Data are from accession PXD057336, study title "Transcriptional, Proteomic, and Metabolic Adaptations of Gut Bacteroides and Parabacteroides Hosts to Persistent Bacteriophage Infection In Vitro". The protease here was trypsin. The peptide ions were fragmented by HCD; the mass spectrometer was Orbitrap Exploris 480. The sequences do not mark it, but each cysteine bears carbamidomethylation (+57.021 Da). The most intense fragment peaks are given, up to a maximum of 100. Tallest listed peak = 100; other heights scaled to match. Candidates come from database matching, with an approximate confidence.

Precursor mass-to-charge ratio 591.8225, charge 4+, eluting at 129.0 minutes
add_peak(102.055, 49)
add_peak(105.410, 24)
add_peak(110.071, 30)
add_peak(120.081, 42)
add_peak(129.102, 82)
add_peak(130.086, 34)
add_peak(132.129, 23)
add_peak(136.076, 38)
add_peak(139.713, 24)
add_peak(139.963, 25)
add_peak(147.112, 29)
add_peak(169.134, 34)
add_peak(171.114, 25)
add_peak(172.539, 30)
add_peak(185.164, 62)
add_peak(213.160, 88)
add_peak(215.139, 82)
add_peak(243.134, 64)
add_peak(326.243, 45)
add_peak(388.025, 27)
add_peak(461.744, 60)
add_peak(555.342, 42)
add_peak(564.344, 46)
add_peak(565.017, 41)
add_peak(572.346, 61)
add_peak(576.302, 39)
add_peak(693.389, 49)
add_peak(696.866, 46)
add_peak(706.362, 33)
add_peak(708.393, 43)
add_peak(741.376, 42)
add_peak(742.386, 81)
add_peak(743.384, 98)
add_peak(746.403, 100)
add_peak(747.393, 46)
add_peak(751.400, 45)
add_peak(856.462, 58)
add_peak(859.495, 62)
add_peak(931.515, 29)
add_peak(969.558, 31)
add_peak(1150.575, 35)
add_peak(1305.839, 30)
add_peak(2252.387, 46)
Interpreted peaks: no ion series assigned
Proposed sequence: unknown
Observed mass: 2363.261 Da